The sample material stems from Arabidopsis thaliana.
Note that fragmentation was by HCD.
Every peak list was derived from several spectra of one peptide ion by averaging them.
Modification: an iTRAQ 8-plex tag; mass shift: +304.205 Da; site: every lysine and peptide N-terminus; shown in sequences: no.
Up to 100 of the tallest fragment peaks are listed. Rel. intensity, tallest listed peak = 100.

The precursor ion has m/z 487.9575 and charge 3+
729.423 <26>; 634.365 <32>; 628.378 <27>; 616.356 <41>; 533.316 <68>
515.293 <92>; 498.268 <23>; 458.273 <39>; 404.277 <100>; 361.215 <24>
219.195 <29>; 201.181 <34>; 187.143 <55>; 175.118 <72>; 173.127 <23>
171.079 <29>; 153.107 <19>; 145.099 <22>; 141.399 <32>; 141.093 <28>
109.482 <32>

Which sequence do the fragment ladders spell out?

The 3+ precursor ion, m/z 487.9575, has neutral mass 1460.851 Da.

y series, reading in from the C-terminus, initial value water plus a proton (19.018):
y1 175.118: +156.100 = R
y 361.215: +186.097 = a gap that may be W, or S + V (this step gives no order)
y 458.273: +97.058 = P
y 515.293: +57.020 = G
y 628.378: +113.085 = L/I
y 729.423: +101.045 = T
MH+ - last y ion: 732.43 = residues not identified by this step

b-ion ladder, read starting at the N-terminus, from a single proton (1.007):
b1 404.277: +403.270 = V with the terminal +304.21
b2 533.316: +129.039 = E
b3 634.365: +101.049 = T

The complement of y 729.423 lies 99.08 from b 634.365: V

Reading, N- to C-terminus: VETVTLGP{186.097}R (unresolved stretches are given as masses). L = Leu or Ile.

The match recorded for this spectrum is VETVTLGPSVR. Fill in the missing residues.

SV accounts for the 186.097 gap (calc. 186.100).
Calculated mass 1460.851 Da; observed 1460.851 Da.

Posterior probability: 99%
Matched peaks: b1 404.277 | y5 515.293 | y1 175.118 | b2 533.316 | b3-H2O 616.356 | y4 458.273 | b3 634.365 | y6 628.378 | y7 729.423 | y3 361.215 | y5-NH3 498.268